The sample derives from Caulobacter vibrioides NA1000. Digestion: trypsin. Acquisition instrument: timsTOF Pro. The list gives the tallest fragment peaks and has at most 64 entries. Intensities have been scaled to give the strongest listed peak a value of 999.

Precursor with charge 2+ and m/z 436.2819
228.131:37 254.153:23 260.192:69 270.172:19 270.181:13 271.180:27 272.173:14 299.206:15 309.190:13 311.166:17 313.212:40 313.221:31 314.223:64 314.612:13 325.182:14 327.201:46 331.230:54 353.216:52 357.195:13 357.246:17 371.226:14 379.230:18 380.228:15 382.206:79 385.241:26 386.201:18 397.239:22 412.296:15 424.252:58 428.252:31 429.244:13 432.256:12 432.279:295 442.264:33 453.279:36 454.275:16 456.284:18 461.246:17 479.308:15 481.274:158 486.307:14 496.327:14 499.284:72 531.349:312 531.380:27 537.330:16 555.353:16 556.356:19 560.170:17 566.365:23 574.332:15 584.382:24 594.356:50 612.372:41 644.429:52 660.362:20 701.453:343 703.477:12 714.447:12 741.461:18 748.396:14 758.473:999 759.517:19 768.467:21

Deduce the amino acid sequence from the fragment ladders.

Neutral mass 870.549 Da (precursor m/z 436.2819, 2+).

y ions read from the C-terminal end; the starting point is water plus a proton (19.018):
y2 260.192: +241.174 = a gap consistent with K + L/I
y3 331.230: +71.038 = A
y4 432.279: +101.049 = T
y5 531.349: +99.070 = V
y6 644.429: +113.080 = L/I
y7 701.453: +57.024 = G
y8 758.473: +57.020 = G
Whole peptide (MH+) minus the last y ion: 113.08 = L/I

b ladder, starting at 1.007 for a proton, read from the N-terminus:
b(n) 228.131: +227.124 = a gap consistent with A + R, or L/I + N, or Q + V
b(n) 612.372: +384.241 = a stretch of undetermined residues
Gap from the last b ion to MH+ - H2O: 241.17 = a gap consistent with K + L/I

Partial sequence: LGGLVTA(241.174 Da). L is written for L/I.

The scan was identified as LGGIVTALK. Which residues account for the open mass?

- LK: calculated 241.179, observed 241.174
Its calculated mass is 870.554 Da, and the precursor gives 870.549.

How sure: 99%
Ions assigned: 260.19 [y2]; 331.23 [y3]; 432.28 [y4]; 531.35 [y5]; 644.43 [y6]; 701.45 [y7]; 758.47 [y8]; 228.13 [b3]; 612.37 [b7]; 313.22 [y3-H2O]; 741.46 [y8-NH3]; 371.23 [y8-NH3(2+)]; 594.36 [b7-H2O]; 270.18 [int(GIV)]; 327.20 [int(GGIV)]; 385.24 [int(IVTA)]